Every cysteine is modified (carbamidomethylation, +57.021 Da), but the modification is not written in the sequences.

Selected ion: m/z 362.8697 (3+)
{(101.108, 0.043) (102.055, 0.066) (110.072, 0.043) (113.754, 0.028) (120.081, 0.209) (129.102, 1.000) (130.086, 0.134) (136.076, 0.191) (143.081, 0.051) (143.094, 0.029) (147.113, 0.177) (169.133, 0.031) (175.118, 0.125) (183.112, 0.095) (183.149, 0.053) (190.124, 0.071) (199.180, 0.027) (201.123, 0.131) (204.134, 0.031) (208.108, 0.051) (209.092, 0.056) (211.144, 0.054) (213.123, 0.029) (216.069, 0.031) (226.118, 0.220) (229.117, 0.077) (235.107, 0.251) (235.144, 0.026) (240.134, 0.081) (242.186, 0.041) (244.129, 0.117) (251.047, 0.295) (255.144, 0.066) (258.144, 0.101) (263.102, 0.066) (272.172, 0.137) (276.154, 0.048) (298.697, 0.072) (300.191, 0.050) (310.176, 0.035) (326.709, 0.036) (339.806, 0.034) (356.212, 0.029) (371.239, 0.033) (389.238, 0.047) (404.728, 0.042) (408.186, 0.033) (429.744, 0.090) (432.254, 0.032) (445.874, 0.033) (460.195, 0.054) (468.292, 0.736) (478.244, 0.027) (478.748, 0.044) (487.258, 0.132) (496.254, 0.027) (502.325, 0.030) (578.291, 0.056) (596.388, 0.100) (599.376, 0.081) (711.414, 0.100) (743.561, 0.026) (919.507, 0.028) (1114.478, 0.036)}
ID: LDFDKPVPR [99%]
Mods: none | Elemental formula: C50H79N13O14 | Error: +0.3 ppm | Explained intensity: 34% | Protein match: Possible oxidoreductase (Rv3368c, O50397) | Location: 21-29 | Protein's organism: Mycobacterium tuberculosis | Measured neutral mass: 1085.587 Da
Assigned peaks:
m/z 468.292: y4
m/z 120.081: F immonium
m/z 272.172: y2
m/z 487.258: y8(2+)
m/z 201.123: a2
m/z 175.118: y1
m/z 596.388: y5
m/z 711.414: y6
m/z 429.744: y7(2+)
m/z 229.117: b2
m/z 298.697: y5(2+)
m/z 255.144: y2-NH3
m/z 478.748: y8-NH3(2+)
m/z 101.108: K immonium
m/z 371.239: y3
m/z 356.212: y6(2+)

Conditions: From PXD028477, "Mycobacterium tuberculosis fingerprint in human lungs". Organisms in this study: Homo sapiens and Mycobacterium tuberculosis H37Rv. Sample conditions: material: exhaled breath condensate; extract: total protein, trypsin digest. The proteins underwent trypsin digestion. The instrument was Q Exactive HF-X.